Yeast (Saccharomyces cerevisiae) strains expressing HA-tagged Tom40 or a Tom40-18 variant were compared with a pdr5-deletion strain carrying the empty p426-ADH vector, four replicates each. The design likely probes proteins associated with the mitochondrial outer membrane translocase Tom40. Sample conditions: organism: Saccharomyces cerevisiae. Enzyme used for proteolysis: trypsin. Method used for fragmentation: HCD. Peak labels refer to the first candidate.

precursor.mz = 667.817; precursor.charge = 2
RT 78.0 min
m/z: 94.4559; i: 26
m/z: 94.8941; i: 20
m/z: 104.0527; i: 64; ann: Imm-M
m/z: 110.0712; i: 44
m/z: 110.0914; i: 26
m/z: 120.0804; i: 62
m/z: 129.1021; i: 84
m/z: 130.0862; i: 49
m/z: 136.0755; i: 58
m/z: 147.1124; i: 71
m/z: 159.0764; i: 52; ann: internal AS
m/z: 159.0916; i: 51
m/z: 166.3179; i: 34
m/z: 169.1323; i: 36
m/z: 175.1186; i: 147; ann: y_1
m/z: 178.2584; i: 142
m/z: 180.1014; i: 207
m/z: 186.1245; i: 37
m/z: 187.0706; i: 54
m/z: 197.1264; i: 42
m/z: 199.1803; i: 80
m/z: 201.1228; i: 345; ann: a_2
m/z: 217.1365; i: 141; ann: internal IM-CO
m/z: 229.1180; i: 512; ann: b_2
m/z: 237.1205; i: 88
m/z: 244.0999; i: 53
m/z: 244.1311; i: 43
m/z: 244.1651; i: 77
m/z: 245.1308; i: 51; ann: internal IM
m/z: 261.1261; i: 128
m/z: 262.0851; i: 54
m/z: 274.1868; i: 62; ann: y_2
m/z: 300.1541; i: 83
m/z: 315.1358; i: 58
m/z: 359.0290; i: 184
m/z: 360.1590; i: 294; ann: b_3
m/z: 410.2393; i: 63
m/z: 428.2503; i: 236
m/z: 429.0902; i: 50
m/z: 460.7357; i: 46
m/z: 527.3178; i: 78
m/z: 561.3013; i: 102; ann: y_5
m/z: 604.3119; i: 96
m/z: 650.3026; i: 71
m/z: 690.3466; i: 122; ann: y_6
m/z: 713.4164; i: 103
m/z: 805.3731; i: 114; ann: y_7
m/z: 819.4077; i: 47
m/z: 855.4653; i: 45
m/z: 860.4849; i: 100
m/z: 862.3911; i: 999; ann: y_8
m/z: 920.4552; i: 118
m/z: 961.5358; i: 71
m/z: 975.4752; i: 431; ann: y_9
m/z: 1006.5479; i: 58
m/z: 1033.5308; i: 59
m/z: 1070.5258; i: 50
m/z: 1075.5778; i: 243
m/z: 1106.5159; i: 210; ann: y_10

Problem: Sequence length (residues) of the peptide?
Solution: It contains 12 residues.

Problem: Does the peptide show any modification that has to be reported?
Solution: No, nothing to report.

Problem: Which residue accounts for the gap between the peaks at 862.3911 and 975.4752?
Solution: Spacing 113.0841 -> leucine or isoleucine (L/I), residue mass 113.0841.

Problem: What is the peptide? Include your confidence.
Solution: DIMIGDEASEVR
How sure: 99%
Runners-up: nothing close

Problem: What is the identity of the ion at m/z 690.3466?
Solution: m/z 690.3466 represents y_6, namely the last 6 residues (EASEVR), charge 1+.

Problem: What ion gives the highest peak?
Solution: m/z 862.3911 represents y_8, namely the last 8 residues (GDEASEVR), charge 1+.